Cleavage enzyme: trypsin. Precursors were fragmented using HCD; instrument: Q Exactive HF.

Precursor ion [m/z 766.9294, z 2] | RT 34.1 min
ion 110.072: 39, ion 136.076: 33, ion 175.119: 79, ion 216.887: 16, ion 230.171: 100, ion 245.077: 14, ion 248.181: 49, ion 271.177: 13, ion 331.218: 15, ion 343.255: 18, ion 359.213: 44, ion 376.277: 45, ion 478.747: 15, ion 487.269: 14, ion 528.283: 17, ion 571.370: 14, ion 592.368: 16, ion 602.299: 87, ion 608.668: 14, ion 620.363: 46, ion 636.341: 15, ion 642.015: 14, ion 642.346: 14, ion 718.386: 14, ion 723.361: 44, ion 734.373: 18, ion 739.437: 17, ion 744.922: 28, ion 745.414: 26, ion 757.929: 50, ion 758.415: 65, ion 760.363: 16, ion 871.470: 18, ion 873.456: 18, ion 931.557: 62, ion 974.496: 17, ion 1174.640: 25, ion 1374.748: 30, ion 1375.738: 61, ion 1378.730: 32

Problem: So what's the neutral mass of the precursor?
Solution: With 1.00728 as the proton mass, (m/z − 1.00728) × 2 = 1531.844 Da.

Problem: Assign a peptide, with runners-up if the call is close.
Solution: [TMT6plex]-EQDSALTVATLR - 0.99

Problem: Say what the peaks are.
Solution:
175.119	y1 +R
931.557	y9
1174.640	y11 +QD
359.213	b1 +[TMT6plex]-E
487.269	b2 +Q
602.299	b3 +D
760.363	b5 +SA
873.456	b6 +L
974.496	b7 +T
271.177	y2-17
331.218	a1
757.929	p-18^2
758.415	p-17^2
230.171	intact tag

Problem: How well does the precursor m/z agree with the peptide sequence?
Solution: Calculation gives m/z 766.9277, hence an error of +2.2 ppm.

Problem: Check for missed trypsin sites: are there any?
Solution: No missed sites.

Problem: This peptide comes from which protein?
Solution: ubiquitinyl hydrolase 1 (Otud6b, A0A1W2Q6D9), residues 200 to 211 (other genes whose proteins hold it: 1).

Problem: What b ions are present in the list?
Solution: b1, b2, b3, b5, b6 and b7.